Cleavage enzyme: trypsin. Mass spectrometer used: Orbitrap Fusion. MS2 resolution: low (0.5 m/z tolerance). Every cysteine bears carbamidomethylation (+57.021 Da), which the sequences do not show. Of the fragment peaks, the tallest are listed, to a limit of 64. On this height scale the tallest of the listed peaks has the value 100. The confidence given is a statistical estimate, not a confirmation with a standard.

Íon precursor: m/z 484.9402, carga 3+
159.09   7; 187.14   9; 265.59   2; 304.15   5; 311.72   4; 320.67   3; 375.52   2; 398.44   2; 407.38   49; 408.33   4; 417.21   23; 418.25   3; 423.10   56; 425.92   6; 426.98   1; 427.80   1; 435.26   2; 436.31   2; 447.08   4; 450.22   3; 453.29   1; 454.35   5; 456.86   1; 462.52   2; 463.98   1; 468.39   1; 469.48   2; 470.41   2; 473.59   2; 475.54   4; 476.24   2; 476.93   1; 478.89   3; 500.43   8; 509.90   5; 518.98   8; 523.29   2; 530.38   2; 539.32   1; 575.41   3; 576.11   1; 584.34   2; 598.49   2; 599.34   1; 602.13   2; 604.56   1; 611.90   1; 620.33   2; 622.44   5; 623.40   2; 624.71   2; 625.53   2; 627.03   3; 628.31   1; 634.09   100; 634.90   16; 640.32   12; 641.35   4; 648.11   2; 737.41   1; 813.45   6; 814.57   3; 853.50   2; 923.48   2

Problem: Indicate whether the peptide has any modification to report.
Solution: No, none.

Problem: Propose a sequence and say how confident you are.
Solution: {"SVPGISVPDALIER": "99%"}

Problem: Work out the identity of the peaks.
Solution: y2 +ER 304.15; y3 +I 417.21; y4 +L 530.38; y7 +PDA 813.45; y7^2 407.38; y9^2 +SV 500.43; y12^2 +PGI 634.09; b2 +SV 187.14; b5 +PGI 454.35; b7 +SV 640.32; b7^2 320.67; b8 +P 737.41; b10 +DA 923.48; b11^2 +L 518.98; b12^2 +I 575.41; y5-NH3 584.34; b7-H2O 622.44; b7-H2O^2 311.72; b11-H2O^2 509.90; a2 159.09; y3 13C 418.25; b7-H2O 13C 623.40; b7 13C 641.35; y7 13C 814.57

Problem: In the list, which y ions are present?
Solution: y2, y3, y4, y7, y9 and y12.

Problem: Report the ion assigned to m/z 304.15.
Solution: You are looking at y2 at m/z 304.15, which corresponds to the last 2 residues (ER), charge 1+.

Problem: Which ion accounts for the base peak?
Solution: For m/z 634.09, the assignment is y12^2: the last 12 residues (PGISVPDALIER), charge 2+.

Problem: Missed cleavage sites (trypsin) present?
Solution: Zero missed sites.